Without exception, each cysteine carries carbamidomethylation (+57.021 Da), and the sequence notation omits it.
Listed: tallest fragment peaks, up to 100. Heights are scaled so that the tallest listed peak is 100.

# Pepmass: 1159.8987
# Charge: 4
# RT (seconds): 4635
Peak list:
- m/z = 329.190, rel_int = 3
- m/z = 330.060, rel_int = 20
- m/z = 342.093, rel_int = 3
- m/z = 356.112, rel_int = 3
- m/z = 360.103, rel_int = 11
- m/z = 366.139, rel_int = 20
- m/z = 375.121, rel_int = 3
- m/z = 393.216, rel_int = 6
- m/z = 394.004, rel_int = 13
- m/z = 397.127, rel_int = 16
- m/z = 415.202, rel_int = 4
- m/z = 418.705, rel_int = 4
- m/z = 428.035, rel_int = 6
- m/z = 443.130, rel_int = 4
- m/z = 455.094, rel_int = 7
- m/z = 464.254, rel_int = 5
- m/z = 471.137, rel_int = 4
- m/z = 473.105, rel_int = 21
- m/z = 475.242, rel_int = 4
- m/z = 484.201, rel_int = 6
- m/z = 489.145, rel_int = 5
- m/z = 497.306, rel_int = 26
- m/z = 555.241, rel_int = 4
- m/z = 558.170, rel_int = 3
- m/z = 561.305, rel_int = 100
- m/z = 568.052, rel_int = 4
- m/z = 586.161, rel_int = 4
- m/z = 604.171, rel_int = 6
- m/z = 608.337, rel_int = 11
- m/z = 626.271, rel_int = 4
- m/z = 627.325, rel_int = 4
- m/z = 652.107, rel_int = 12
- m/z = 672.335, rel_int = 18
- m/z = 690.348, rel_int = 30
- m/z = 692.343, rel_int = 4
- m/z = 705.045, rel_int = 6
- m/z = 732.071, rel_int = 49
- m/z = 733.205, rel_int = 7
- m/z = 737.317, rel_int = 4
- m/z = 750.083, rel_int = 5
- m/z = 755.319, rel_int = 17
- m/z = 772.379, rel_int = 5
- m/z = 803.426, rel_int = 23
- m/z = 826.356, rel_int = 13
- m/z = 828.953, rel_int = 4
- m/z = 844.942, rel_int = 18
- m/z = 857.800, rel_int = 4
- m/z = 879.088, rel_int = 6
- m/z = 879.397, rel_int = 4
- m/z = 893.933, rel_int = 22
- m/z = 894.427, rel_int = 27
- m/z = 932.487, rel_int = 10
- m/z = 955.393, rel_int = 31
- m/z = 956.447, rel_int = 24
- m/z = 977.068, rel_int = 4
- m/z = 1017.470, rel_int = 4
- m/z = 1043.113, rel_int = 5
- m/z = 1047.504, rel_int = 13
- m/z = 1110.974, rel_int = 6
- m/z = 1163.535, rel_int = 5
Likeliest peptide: NAKKEDS[Phospho]DEEEEDDS[Phospho]EEDDEDDEDEDEDEDEIEPAVM[Oxidation]K (60%); else something unlisted (40%)
Measured neutral mass: 4635.566 Da
Assigned peaks:
393.216: y3+
464.254: y4+
561.305: y5+
690.348: y6+
803.426: y7+
932.487: y8+
1047.504: y9+
857.800: b14++
497.306: y5-CH4SO+
672.335: y6-H2O+
342.093: EDD-H2O internal
360.103: EDD internal
415.202: PAVM[Oxidation] internal
489.145: EEDD internal

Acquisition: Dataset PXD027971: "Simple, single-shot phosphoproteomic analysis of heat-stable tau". Species in the dataset: Macaca mulatta and Rattus norvegicus. Sample details: material: dorsolateral prefrontal cortex; time: 15.5 years of age; age group: young; extract: heat-stable fraction, TiO2 phosphopeptide enrichment. Peptides were produced with trypsin as the protease. Mass spectrometer: Q Exactive.